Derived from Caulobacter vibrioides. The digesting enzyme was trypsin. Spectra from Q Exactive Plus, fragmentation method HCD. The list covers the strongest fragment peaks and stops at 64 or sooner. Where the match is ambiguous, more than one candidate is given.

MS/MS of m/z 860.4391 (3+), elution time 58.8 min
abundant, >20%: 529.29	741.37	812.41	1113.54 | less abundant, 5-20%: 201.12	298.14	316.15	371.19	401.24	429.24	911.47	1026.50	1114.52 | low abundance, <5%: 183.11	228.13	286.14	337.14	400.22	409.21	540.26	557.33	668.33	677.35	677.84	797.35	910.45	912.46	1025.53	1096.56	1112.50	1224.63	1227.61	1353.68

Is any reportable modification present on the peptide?
Modifications to report: none.

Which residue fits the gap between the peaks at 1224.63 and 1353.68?
For a gap of 129.05, the match is glutamate (E), with residue mass 129.04.

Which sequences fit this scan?
VTDLKPGQWAQELSDVAPDPAWR
Est. probability: 0.99
Alternative assignments: none

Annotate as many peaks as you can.
* 529.29 = y4
* 741.37 = y6
* 371.19 = y6++
* 812.41 = y7
* 911.47 = y8
* 1026.50 = y9
* 1113.54 = y10
* 201.12 = b2
* 316.15 = b3
* 429.24 = b4
* 557.33 = b5
* 1224.63 = b11
* 1353.68 = b12
* 677.35 = b12++
* 183.11 = b2-H2O
* 298.14 = b3-H2O
* 401.24 = a4
* 286.14 = int. DVA
* 540.26 = int. PGQWA
* 677.84 = b12++ isotope

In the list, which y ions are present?
y4, y6, y7, y8, y9 and y10.

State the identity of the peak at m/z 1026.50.
The annotation at m/z 1026.50 is y9, which stands for the last 9 residues (DVAPDPAWR), charge 1+.

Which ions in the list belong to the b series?
b2, b3, b4, b5, b11 and b12.

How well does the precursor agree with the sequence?
Theoretical m/z 860.4345; mass error +5.4 ppm.